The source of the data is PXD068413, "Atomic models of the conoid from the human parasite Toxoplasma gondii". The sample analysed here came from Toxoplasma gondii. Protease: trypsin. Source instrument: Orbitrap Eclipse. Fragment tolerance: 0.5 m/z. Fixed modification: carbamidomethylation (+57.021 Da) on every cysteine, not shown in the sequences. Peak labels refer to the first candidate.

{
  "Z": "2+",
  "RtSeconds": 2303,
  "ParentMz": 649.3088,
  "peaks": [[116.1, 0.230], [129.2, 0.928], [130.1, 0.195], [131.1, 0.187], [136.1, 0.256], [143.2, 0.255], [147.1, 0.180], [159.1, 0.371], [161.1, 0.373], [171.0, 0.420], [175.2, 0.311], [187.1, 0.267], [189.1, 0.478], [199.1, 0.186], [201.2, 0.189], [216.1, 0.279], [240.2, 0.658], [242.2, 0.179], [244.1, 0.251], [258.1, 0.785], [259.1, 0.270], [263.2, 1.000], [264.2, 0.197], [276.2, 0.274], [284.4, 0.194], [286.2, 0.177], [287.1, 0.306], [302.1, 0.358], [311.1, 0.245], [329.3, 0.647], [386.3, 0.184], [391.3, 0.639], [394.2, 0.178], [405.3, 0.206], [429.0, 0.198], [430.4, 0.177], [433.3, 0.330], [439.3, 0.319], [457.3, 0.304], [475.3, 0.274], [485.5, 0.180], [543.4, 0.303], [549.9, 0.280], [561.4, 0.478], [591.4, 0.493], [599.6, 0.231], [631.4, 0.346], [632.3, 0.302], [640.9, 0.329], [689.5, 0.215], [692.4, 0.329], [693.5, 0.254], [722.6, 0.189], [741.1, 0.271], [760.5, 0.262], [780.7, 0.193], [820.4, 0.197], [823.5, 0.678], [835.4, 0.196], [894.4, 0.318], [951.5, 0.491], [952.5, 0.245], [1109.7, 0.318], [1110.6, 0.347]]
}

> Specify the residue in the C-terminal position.
Phenylalanine [F].

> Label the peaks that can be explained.
263.2 -> y2+, 258.1 -> b3-H2O+, 823.5 -> y7+, 329.3 -> b4-H2O+, 391.3 -> y3+, 591.4 -> y5+, 951.5 -> y9+, 189.1 -> b2+, 171.0 -> b2-H2O+, 161.1 -> a2+, 692.4 -> y6+, 1109.7 -> y11+, 894.4 -> y8+, 457.3 -> b6-H2O+, 276.2 -> b3+, 475.3 -> b6+, 952.5 -> y9+ iso1, 386.3 -> b5-H2O+

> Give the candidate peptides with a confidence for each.
STSAGAMTAEKPF
Confidence: high, 99%

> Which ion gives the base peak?
The ion y2+ gives the peak at m/z 263.2; it corresponds to the last 2 residues (PF), charge 1+.